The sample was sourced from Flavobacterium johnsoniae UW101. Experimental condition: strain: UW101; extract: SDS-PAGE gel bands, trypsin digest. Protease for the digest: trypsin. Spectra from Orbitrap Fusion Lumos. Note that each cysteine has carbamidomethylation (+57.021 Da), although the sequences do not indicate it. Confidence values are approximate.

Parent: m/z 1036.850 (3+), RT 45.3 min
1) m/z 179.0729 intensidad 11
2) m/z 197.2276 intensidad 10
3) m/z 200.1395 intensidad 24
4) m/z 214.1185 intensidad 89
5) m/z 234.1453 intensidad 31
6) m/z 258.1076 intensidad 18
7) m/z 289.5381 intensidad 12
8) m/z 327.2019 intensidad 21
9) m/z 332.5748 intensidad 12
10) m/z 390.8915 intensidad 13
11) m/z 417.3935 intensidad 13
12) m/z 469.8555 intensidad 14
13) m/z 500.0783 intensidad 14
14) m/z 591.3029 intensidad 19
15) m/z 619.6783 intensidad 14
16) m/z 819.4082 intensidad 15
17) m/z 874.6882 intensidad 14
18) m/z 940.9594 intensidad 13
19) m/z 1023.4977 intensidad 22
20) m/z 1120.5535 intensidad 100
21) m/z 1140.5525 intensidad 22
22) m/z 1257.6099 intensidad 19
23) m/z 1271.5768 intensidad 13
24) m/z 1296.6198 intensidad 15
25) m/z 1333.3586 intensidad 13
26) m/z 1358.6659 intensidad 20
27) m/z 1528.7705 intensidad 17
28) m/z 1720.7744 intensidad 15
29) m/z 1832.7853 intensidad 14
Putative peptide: VNLSTNTVSSTLDFTGITHPGFLDIEDSK 0.90
Matched intensity: 60%
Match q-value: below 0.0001
Source protein: Hypothetical lipoprotein (Fjoh_0092, A5FNU6)
Protein positions: 244-272
Organism: Flavobacterium johnsoniae
Ions assigned: b2 214.1185, y2 234.1453, b3 327.2019, y5 591.3029, y7 819.4082, y9 1023.4977, y10 1120.5535, y21++ 1140.5525, y11 1257.6099, y12 1358.6659, y14 1528.7705